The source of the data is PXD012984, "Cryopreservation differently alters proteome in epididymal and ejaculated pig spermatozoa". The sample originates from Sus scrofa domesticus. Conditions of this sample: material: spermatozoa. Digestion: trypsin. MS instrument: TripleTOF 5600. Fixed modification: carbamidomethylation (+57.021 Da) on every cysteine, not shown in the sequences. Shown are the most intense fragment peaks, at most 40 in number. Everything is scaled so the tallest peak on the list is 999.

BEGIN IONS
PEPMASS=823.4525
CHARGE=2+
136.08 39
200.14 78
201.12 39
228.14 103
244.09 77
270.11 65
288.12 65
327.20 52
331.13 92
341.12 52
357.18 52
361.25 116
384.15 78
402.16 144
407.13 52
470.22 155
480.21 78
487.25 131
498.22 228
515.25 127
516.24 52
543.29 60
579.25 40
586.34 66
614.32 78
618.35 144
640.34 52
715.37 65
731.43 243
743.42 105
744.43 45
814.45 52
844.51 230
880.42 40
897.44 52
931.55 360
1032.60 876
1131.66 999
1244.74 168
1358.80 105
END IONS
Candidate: ASENIVTSIIEQTLK (99%)
Molecular formula: C71H124N18O26 | Error: -1.8 ppm | Matched intensity: 81% | Bonds covered: 10 of 14 | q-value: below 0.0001 | Neutral mass: 1644.890 Da | Residues whose order the peaks leave open: A1-S2, E11-Q12, T13-K15
Fragment ions: [(361.25, "y3 +TLK"), (618.35, "y5 +EQ"), (731.43, "y6 +I"), (844.51, "y7 +I"), (931.55, "y8 +S"), (1032.60, "y9 +T"), (1131.66, "y10 +V"), (1244.74, "y11 +I"), (1358.80, "y12 +N"), (744.43, "y13^2 +E"), (288.12, "b3 +ASE"), (402.16, "b4 +N"), (515.25, "b5 +I"), (614.32, "b6 +V"), (715.37, "b7 +T"), (270.11, "b3-H2O"), (384.15, "b4-H2O"), (498.22, "b5-NH3"), (814.45, "precursor-H2O^2"), (200.14, "int. NI-CO"), (201.12, "int. VT"), (228.14, "int. NI"), (244.09, "int. EN"), (331.13, "int. SEN")]